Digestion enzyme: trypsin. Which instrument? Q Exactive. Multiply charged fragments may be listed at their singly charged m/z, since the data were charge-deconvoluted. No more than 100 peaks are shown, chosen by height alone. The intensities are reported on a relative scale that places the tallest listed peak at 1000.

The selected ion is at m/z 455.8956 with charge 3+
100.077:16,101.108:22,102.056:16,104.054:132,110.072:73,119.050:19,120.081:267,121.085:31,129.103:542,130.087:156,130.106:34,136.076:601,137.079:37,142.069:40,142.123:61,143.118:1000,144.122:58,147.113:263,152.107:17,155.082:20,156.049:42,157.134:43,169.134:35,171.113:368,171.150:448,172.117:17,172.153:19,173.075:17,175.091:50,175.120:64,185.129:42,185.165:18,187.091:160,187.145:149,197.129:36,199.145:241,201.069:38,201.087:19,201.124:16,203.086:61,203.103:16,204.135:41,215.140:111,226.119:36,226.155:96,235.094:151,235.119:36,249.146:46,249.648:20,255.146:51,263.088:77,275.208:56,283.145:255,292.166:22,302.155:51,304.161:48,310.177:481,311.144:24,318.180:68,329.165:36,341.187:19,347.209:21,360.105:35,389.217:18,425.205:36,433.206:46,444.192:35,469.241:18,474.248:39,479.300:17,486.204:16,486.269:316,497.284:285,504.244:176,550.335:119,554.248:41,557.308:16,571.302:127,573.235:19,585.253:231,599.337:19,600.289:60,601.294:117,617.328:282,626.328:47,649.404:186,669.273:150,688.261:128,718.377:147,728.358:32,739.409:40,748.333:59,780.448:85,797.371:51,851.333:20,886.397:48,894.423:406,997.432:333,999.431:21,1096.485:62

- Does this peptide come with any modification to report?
  No, there is none to report.

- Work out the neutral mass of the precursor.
  The value is 1364.665 Da, the product of (m/z − 1.00728) and 3.

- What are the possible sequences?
  AVVVCPKDEDYK
Reliability: almost certain
Other possibilities: none close

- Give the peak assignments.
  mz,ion
143.118,a2
136.076,immonium Y
129.103,y1-18
310.177,y2
894.423,y7
171.113,b2
997.432,y8
147.113,y1
585.253,int. PKDED
130.087,y1-17
669.273,y5
144.122,a2 M+1
797.371,y6
302.155,int. VVC
554.248,y4
137.079,immonium Y M+1
329.165,int. CPK
425.205,y3
360.105,int. DED
444.192,int. CPKD
130.106,y1-18 M+1
101.108,immonium K
292.166,y2-18
172.117,b2 M+1
102.056,immonium E

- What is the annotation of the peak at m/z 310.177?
  m/z 310.177 is assigned as y2, that is, the last 2 residues (YK), charge 1+.